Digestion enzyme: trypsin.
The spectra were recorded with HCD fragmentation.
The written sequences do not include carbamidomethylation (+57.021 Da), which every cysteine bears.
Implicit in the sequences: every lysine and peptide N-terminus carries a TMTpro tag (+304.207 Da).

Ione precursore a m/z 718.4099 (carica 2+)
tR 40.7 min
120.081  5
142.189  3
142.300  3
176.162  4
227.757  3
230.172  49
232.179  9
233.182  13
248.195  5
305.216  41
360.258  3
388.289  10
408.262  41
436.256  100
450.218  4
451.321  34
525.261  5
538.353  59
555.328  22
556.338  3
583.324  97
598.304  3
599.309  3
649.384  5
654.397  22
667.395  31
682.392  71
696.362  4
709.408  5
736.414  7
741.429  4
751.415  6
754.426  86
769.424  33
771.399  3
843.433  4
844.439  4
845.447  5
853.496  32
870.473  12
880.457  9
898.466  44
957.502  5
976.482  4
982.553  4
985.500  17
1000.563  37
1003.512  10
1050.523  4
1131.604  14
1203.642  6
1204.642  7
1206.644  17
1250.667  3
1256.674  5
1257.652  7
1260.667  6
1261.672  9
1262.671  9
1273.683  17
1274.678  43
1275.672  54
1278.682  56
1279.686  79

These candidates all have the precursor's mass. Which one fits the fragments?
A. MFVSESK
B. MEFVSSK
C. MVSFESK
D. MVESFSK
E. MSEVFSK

A: MFVSESK. Count the b and y ions that match: 12 for A, 6 for B, 8 for C, 6 for D and 6 for E.

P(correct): 99%
Matched peaks: 451.321 [y1] | 538.353 [y2] | 667.395 [y3] | 754.426 [y4] | 853.496 [y5] | 1000.563 [y6] | 436.256 [b1] | 583.324 [b2] | 682.392 [b3] | 769.424 [b4] | 898.466 [b5] | 985.500 [b6] | 649.384 [y3-18] | 736.414 [y4-18] | 982.553 [y6-18] | 751.415 [b4-18] | 880.457 [b5-18] | 408.262 [a1] | 555.328 [a2] | 654.397 [a3] | 741.429 [a4] | 870.473 [a5] | 957.502 [a6] | 709.408 [precursor-18(2+)] | 120.081 [Imm-F] | 305.216 [intact tag]